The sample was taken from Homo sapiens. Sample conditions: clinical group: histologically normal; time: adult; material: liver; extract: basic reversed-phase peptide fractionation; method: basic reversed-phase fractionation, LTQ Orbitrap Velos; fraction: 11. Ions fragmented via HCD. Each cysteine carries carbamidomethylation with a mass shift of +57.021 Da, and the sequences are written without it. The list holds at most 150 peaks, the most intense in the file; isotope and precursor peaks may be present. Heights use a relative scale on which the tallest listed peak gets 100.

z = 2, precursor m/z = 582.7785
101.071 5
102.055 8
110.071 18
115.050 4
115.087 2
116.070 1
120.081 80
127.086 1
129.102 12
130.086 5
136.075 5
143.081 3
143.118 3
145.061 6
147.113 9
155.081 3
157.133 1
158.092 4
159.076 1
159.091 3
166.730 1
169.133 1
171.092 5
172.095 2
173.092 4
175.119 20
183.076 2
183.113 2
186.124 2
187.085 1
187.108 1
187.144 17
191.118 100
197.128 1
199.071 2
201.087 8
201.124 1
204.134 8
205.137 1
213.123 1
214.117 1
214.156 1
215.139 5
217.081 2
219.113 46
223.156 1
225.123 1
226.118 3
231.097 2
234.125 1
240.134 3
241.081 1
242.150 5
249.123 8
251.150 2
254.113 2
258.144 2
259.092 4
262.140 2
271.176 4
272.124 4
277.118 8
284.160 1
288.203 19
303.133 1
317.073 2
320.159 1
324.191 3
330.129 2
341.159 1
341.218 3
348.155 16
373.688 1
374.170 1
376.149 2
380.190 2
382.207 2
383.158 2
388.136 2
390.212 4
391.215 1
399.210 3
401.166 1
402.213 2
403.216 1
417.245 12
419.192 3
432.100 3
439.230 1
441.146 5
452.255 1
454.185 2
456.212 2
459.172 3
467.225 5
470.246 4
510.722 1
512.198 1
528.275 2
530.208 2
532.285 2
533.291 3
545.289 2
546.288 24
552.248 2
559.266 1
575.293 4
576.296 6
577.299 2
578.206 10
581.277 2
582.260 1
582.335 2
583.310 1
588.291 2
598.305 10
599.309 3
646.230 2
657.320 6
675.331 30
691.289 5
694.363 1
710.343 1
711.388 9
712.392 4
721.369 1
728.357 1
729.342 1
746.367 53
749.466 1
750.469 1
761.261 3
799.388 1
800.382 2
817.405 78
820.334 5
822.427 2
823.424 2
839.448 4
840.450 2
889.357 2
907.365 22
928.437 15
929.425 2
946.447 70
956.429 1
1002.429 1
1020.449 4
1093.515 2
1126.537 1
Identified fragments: 102.055 is imm. E, 115.087 is internal AA-CO, 120.081 is imm. F, 143.081 is internal AA, 158.092 is y1-NH3, 173.092 is internal EA-CO, 175.119 is y1, 183.076 is internal EA-H2O, 191.118 is a2, 201.087 is internal EA, 219.113 is b2, 231.097 is internal EE-CO, 241.081 is internal EE-H2O, 249.123 is internal FE-CO, 254.113 is internal EAA-H2O, 259.092 is internal EE, 271.176 is y2-NH3, 272.124 is internal EAA, 277.118 is internal FE, 288.203 is y2, 320.159 is a3, 330.129 is internal AEE, 348.155 is b3, 373.688 is y6++, 388.136 is internal EEQ[Deamidated], 401.166 is internal EAAE, 417.245 is y3, 419.192 is b4, 459.172 is internal AEEQ[Deamidated], 528.275 is y4-H2O, 546.288 is y4, 657.320 is y5-H2O, 675.331 is y5, 728.357 is y6-H2O, 729.342 is y6-NH3, 746.367 is y6, 799.388 is y7-H2O, 800.382 is y7-NH3, 817.405 is y7, 928.437 is y8-H2O, 929.425 is y8-NH3, 946.447 is y8, 1093.515 is y9
Peptide matches:
  AFEAAEEQ[Deamidated]LR - confident
Molecular formula: C50H77N13O19
Precursor mass error: -2.9 ppm
Intensity explained: 66%
Protein: Beta-ureidopropionase (UPB1, Q9UBR1)
Residues: 58-67
Measured neutral mass: 1163.542 Da
Stretches of unproven order: none